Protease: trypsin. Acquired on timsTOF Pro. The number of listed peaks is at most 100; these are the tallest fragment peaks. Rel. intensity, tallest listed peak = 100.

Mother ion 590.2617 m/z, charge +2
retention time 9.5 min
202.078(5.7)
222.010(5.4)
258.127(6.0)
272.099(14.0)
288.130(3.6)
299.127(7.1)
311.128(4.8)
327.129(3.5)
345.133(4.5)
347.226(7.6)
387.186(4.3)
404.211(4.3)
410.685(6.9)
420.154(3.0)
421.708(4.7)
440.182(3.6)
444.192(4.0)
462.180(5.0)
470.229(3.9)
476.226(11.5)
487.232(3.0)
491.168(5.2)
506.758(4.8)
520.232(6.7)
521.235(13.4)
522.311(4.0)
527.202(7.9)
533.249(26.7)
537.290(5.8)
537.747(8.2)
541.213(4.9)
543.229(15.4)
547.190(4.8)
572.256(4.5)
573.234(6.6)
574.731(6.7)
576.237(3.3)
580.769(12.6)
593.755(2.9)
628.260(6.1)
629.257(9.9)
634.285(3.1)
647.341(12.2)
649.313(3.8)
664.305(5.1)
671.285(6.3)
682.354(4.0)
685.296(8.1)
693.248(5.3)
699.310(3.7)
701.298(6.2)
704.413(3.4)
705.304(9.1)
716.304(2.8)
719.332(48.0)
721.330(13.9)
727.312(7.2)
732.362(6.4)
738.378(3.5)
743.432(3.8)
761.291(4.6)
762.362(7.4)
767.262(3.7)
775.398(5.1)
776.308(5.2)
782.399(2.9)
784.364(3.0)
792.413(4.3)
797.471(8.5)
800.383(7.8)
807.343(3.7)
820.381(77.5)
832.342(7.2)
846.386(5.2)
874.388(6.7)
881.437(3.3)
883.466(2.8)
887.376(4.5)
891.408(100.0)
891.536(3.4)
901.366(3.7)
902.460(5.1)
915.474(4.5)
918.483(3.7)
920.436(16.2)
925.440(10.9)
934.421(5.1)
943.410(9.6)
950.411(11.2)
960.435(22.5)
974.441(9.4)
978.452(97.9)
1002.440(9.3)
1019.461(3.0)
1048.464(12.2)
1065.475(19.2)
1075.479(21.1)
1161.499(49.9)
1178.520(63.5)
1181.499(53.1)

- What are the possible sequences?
  NSSATWEQEK
P(correct): 0.99

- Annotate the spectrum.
  y3 (404.21), y4 (533.25), y5 (719.33), y6 (820.38), y6^2+ (410.69), y7 (891.41), y8 (978.45), y9 (1065.48), b2 (202.08), b7 (776.31), y3-NH3 (387.19), y7-NH3 (874.39), y8-H2O (960.44), y9-NH3 (1048.46), b6-H2O (629.26)

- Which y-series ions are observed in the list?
  y3, y4, y5, y6, y7, y8 and y9.

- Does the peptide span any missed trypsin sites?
  No missed cleavages.

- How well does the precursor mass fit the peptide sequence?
  Since the calculated m/z is 590.2675, the error works out to -9.8 ppm.

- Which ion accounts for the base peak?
  That peak, m/z 891.408, is y7: the last 7 residues (ATWEQEK), charge 1+.